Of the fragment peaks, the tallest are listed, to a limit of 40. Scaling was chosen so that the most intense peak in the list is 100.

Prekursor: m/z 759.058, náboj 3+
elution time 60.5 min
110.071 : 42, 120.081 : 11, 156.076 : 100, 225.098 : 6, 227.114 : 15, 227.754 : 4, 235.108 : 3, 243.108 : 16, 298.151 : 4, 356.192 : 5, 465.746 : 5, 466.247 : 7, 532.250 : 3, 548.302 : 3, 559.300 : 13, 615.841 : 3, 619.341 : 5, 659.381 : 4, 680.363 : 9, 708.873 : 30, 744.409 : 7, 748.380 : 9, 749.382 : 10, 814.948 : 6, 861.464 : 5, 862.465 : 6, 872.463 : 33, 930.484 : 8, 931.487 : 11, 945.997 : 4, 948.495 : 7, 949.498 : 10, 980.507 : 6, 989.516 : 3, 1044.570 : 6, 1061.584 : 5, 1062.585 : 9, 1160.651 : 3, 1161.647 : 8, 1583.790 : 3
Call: (+304.21)-QSRPGTADLEGVIDFSAAH
Estimated confidence: 99%
Not ruled out: none
Mods: a TMTpro tag on the N-terminus
Calculated mass: 2274.1565 Da
Matched intensity: 65%
Bonds covered: 10 of 18
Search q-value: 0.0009
Source protein: Nucleic acid dioxygenase ALKBH1 (ALKBH1, Q13686)
Protein positions: 32-50
Taxon: Homo sapiens
Observed mass: 2274.152 Da
Explained peaks: 156.076 = y1 | 227.114 = y2 | 298.151 = y3 | 532.250 = y5 | 559.300 = b8^2 | 615.841 = b9^2 | 680.363 = b10^2 | 708.873 = b11^2 | 814.948 = b13^2 | 872.463 = b14^2 | 945.997 = b15^2 | 989.516 = b16^2 | 659.381 = b3-NH3 | 980.507 = b16-H2O^2 | 235.108 = internal FS | 110.071 = imm H | 120.081 = imm F

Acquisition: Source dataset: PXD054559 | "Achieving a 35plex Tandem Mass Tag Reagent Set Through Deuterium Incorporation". The sample analysed here came from Homo sapiens. Recorded for this sample: material: cells. Digest: trypsin. The data were collected using HCD fragmentation.